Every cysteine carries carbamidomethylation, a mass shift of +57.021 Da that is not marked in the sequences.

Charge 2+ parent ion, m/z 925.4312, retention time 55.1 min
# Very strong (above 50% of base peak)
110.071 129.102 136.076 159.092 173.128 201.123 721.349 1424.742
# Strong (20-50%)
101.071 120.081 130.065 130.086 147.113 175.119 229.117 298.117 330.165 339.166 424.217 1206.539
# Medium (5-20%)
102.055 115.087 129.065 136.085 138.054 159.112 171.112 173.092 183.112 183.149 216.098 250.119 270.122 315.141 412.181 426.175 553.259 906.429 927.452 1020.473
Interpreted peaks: {"101.071": "imm Q", "102.055": "imm E", "129.102": "y1-18", "130.086": "y1-17", "136.076": "imm Y", "147.113": "y1", "159.092": "imm W", "173.128": "a2", "183.112": "b2-18", "201.123": "b2", "229.117": "int. VE", "330.165": "b3", "412.181": "int. PAEN", "424.217": "y3", "553.259": "y4", "721.349": "y6", "906.429": "y8", "1020.473": "y9", "1206.539": "y10"}
Potential peptides:
- TVEWQWNGQPAENYK, 0.99
Modifications: none | Monoisotopic mass: 1848.8431 Da | Explained intensity: 65% | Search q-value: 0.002 | Specificity: one end was not made by the enzyme

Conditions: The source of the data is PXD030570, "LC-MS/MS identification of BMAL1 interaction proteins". Sample organism: Homo sapiens. Digestion: trypsin. Precursors were fragmented using HCD; instrument: Q Exactive.